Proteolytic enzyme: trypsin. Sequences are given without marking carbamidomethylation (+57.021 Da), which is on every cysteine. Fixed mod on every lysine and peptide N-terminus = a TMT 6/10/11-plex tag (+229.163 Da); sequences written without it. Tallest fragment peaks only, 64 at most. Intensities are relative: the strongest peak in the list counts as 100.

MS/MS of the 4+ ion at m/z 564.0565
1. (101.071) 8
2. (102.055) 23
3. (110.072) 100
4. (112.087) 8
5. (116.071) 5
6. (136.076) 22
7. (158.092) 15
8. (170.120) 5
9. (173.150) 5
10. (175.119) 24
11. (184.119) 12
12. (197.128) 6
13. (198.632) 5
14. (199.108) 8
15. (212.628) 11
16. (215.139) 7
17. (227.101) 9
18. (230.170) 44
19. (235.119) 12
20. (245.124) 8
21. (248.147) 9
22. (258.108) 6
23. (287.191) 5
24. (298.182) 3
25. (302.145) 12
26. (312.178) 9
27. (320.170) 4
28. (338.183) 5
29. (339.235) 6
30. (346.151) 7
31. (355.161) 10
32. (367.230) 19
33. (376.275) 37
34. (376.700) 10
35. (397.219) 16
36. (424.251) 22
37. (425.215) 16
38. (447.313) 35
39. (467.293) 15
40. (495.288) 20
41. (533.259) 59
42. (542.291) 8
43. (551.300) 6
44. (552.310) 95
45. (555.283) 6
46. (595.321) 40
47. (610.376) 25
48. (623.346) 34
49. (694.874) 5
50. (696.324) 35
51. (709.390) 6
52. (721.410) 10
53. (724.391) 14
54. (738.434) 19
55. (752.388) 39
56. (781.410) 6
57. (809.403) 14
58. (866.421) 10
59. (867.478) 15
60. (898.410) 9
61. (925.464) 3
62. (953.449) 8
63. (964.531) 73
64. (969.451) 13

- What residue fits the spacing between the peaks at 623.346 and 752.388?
  Difference 129.042, in line with glutamate (E) (residue mass 129.043).

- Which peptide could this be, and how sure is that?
  1) HGAGAEISTVHPEQYAK | 99%

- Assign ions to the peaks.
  {"Imm-Q": 101.071, "Imm-E": 102.055, "Imm-H": 110.072, "Imm-Y": 136.076, "b1^2": 184.119, "internal PE-CO": 199.108, "b2^2": 212.628, "internal PE": 227.101, "cleaved tag": 230.170, "internal HP": 235.119, "b3^2": 248.147, "internal EQ": 258.108, "b5^2": 312.178, "internal TVH-H2O": 320.170, "internal TVH": 338.183, "a1": 339.235, "internal PEQ": 355.161, "b1": 367.230, "y1": 376.275, "b6^2": 376.700, "b2": 424.251, "internal STVH": 425.215, "y2": 447.313, "a3": 467.293, "b3": 495.288, "y7-H2O^2": 542.291, "y7^2": 551.300, "b4": 552.310, "y3": 610.376, "b5": 623.346, "y10^2": 694.874, "y4-NH3": 721.410, "a6": 724.391, "y4": 738.434, "b6": 752.388, "y5": 867.478, "y6": 964.531}

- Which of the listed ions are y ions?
  y1, y2, y3, y4, y5, y6, y7 and y10.